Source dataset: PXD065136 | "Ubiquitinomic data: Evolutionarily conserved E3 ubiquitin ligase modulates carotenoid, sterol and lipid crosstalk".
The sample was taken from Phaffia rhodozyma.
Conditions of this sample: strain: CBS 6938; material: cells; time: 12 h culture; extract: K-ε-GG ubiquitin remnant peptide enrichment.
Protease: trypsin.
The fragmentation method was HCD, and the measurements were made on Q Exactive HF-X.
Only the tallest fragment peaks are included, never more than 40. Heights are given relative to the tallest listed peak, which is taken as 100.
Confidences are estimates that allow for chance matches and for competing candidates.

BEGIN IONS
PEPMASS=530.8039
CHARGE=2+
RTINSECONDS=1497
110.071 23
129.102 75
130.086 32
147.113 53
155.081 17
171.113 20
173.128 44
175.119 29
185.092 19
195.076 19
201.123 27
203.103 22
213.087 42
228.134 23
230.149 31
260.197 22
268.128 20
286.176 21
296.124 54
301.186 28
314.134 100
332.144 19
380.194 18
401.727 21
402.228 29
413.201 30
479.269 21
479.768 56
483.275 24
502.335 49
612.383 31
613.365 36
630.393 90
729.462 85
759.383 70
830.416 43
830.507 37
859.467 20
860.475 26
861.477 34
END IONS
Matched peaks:
y1: 147.11
y2: 260.20
y3: 502.34
y4: 630.39
y5: 729.46
y6: 830.51
b3: 332.14
y1-H2O: 129.10
y1-NH3: 130.09
y4-H2O: 612.38
y4-NH3: 613.37
b2-H2O: 213.09
b3-H2O: 314.13
b4-H2O: 413.20
a2: 203.10
int. TV-CO: 173.13
int. TV: 201.12
int. VQ: 228.13
Sequences that fit: {"(ac)-STTVQK(gg)IK": "very strong"}
Modifications: acetylation on the N-terminus and a diglycine remnant of ubiquitin on K6; Chemical formula: C45H81N13O16; Monoisotopic mass: 1059.5924 Da; Mass error: +0.8 ppm; Protein's organism: Phaffia rhodozyma; Precursor neutral mass: 1059.593 Da; Order not shown by the fragments: S1-T2